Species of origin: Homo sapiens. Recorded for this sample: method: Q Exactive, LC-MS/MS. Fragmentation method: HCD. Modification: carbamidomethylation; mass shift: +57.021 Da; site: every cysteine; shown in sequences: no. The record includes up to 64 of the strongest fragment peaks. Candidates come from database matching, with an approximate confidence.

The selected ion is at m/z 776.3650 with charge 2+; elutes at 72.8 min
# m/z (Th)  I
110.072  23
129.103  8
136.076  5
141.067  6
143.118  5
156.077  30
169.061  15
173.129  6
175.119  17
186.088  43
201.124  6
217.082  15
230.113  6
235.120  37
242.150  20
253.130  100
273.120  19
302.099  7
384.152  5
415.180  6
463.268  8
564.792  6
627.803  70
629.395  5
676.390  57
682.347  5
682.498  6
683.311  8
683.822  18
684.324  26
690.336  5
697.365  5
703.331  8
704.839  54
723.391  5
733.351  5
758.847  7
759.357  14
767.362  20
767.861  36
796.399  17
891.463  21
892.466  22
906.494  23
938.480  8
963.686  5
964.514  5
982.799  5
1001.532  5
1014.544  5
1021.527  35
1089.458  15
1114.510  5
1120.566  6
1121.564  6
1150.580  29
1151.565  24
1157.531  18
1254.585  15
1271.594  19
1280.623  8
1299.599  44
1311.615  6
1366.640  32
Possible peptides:
1. GQSEEDMVGRPLPH	99%
Elemental formula: C64H102N20O23S
Intensity explained: 56%
Organism: Homo sapiens
Precursor neutral mass: 1550.715 Da
Residues the ladder does not order: G1-Q2, M7-V8, G9-R10, P11-L12
Assigned peaks: 156.077: y1, 253.130: y2, 463.268: y4, 676.390: y6, 906.494: y8, 1021.527: y9, 1150.580: y10, 1366.640: y12, 683.822: y12 2+, 186.088: b2, 273.120: b3, 1089.458: b10, 1299.599: b12, 235.120: y2-H2O, 169.061: b2-NH3, 384.152: b4-H2O, 767.362: precursor-H2O 2+, 767.861: precursor-NH3 2+, 217.082: int. SE, 110.072: imm(H), 684.324: y12 2+ 13C